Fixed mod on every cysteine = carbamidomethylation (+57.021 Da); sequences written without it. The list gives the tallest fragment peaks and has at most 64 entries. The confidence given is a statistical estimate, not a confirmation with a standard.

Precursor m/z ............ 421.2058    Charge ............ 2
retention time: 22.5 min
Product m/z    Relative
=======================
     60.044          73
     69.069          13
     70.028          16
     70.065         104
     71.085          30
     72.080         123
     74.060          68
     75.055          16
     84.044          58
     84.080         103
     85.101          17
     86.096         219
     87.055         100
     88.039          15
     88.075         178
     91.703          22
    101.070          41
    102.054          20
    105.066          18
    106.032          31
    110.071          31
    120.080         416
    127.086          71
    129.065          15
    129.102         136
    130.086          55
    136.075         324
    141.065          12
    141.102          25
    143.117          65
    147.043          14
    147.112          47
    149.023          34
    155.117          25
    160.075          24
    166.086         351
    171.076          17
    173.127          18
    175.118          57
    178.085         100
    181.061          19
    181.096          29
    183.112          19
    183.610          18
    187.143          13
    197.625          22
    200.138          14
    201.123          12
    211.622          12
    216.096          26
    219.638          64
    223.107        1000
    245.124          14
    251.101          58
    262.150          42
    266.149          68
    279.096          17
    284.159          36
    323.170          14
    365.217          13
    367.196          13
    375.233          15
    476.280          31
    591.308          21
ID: SYDTLSR
Certainty: likely
Neutral mass: 840.397 Da
Explained peaks: 175.118 [y1], 262.150 [y2], 375.233 [y3], 476.280 [y4], 591.308 [y5], 251.101 [b2], 245.124 [y2-NH3], 60.044 [a1], 223.107 [a2], 74.060 [T immonium], 86.096 [L/I immonium], 88.039 [D immonium], 136.075 [Y immonium]

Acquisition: The proteins had been digested by trypsin. Ion dissociation was performed by HCD.